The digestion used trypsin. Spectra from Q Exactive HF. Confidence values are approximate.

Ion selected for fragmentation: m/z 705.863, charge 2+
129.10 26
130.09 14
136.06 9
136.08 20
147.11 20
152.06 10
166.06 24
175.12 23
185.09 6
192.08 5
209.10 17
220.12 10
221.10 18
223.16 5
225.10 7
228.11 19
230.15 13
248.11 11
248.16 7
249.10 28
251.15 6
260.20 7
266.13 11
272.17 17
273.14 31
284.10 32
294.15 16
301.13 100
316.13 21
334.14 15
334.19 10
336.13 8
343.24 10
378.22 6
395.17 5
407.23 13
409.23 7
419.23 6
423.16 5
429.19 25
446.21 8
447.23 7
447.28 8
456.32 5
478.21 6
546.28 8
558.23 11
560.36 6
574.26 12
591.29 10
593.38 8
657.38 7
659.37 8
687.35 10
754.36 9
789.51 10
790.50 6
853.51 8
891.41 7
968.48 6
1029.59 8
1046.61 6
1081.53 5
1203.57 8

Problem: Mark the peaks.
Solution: 129.10 is y1-H2O+, 130.09 is y1-NH3+, 136.08 is imm(Y), 147.11 is y1+, 230.15 is y2-CH4SO+, 273.14 is a2+, 294.15 is y2+, 301.13 is b2+, 334.19 is internal-PVH, 343.24 is y3-CH4SO+, 395.17 is internal-HQE, 407.23 is y3+, 429.19 is b3+, 446.21 is b7++, 456.32 is y4-CH4SO+, 558.23 is b4+, 560.36 is internal-PVHIL, 593.38 is y5-CH4SO+, 657.38 is y5+, 754.36 is b6+, 853.51 is y7+, 891.41 is b7+, 1046.61 is y9-CH4SO+

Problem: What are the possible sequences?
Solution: YHQEPVHILM(+15.99)K
Reliability: 99%

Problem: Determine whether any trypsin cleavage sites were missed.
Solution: Zero.